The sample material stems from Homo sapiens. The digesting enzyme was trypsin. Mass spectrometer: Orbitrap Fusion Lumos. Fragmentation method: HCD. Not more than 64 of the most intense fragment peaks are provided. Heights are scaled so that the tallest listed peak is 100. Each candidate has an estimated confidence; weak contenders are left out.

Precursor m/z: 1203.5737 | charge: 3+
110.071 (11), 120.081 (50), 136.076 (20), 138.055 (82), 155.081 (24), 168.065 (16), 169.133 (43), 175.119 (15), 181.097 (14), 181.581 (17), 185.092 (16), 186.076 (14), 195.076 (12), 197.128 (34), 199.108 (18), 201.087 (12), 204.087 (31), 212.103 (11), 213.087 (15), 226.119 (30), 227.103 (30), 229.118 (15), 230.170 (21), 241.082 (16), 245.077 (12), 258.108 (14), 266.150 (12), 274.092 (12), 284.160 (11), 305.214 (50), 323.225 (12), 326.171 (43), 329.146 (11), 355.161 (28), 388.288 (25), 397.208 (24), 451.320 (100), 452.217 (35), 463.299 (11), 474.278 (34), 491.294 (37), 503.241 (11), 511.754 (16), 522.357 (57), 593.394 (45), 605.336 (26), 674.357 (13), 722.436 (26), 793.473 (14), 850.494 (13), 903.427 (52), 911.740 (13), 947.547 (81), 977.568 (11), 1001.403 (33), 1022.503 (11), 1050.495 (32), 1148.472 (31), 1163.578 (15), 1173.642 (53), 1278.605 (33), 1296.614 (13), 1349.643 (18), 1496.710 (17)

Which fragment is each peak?
y1 +K[TMTpro]: 451.320
y2 +A: 522.357
y3 +A: 593.394
y4 +E: 722.436
y5 +A: 793.473
y6 +G: 850.494
y7 +P: 947.547
y7^2: 474.278
y9 +PE: 1173.642
b1 +[TMTpro]-W: 491.294
b2 +N: 605.336
b5 +S[Phospho]ND: 1001.403
b6 +F: 1148.472
b3-H3PO4: 674.357
b5-H3PO4: 903.427
b6-H3PO4: 1050.495
b7-H3PO4: 1163.578
b8-H3PO4: 1278.605
b9-H3PO4: 1349.643
b10-H3PO4: 1496.710
a1: 463.299
int(PG): 155.081
int(PV-CO): 169.133
int(TP-H2O): 181.097
int(SP): 185.092
int(PV): 197.128
int(TP): 199.108
int(EA): 201.087
int(PGA): 226.119
int(PE): 227.103
int(ID): 229.118
int(AEG): 258.108
int(SPV-H2O): 266.150
int(SPV): 284.160
int(PVE): 326.171
int(GAEA): 329.146
int(EPGA): 355.161
int(PVEA): 397.208
int(PEPGA): 452.217
immonium F: 120.081
intact tag: 305.214

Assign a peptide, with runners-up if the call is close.
[TMTpro]-WNS[Phospho]NDFIDAFASPVEAEGTPEPGAEAAK[TMTpro] 0.99

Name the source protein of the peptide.
Membrane-associated phosphatidylinositol transfer protein 1 (PITPNM1, O00562), residues 371 to 398.

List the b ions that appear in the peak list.
b1, b2, b5 and b6.